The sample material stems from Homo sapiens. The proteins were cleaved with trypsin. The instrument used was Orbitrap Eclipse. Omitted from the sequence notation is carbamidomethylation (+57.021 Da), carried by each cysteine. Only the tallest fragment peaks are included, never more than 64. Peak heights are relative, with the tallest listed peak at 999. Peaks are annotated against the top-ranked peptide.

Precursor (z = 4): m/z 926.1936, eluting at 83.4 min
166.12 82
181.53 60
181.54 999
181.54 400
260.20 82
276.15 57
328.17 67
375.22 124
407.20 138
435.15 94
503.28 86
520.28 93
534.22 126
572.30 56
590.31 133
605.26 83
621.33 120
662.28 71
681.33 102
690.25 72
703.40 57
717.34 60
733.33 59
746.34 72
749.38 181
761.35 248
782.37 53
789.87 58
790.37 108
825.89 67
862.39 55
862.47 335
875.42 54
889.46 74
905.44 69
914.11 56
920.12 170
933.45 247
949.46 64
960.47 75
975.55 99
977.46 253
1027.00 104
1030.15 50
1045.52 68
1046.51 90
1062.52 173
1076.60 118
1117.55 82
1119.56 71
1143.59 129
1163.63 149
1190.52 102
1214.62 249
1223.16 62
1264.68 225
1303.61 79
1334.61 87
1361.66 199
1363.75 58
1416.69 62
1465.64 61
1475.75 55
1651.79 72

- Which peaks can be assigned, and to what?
  276.15,y2
407.20,y3
520.28,y4
621.33,y5
749.38,y6
862.47,y7
975.55,y8
1076.60,y9
1163.63,y10
1264.68,y11
1363.75,y12
905.44,y16^2
977.46,y18^2
1027.00,y19^2
1062.52,y20^2
435.15,b4
534.22,b5
605.26,b6
662.28,b7
761.35,b8
862.39,b9
1046.51,b11
1117.55,b12
1334.61,b14
1465.64,b15

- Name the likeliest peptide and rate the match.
  SSMEVAGVTALACGMIAVGSCNGDVTSTILQTIMEK, 99%

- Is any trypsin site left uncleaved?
  It has none.

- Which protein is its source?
  26S proteasome non-ATPase regulatory subunit 2 (PSMD2, Q13200), residues 510 to 545.